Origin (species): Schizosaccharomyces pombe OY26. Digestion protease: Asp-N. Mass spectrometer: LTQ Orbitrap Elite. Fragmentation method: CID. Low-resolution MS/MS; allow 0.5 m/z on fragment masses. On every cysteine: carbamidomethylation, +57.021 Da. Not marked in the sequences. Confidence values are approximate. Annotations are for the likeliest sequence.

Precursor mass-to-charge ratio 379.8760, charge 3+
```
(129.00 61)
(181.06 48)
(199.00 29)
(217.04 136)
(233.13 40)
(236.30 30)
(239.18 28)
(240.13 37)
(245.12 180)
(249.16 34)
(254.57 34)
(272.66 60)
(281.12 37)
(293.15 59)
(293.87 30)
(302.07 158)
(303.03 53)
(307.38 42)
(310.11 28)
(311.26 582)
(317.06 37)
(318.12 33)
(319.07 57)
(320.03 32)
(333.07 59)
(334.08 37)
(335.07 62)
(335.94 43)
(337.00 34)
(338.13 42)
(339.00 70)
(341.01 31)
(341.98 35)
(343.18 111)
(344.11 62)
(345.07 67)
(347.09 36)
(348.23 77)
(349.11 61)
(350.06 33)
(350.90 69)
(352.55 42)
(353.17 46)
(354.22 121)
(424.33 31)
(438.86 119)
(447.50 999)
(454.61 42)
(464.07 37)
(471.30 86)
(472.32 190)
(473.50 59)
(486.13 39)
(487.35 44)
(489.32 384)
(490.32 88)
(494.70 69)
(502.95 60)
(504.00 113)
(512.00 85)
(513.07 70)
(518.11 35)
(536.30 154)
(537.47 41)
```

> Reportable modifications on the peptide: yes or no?
No, nothing to report.

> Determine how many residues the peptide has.
The peptide has 9 residues.

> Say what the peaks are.
mz,ion
447.50,y7++
489.32,y4
472.32,y4-NH3
245.12,b2
302.07,y5++
536.30,b4
217.04,a2
504.00,b8++
343.18,y3-H2O
490.32,y4 isotope
471.30,y4-H2O
512.00,y8++
473.50,y4-NH3 isotope
537.47,b4 isotope
233.13,y2

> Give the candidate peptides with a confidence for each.
DEKYIQKTL
Match probability: 99%
Alternatives: none close

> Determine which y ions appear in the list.
y2, y4, y5, y7 and y8.

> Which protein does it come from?
Aminopeptidase 1 (ape1, Q9USX1), residues 755 to 763.

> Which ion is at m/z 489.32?
The ion observed at m/z 489.32 is y4. It represents the last 4 residues (QKTL), charge 1+.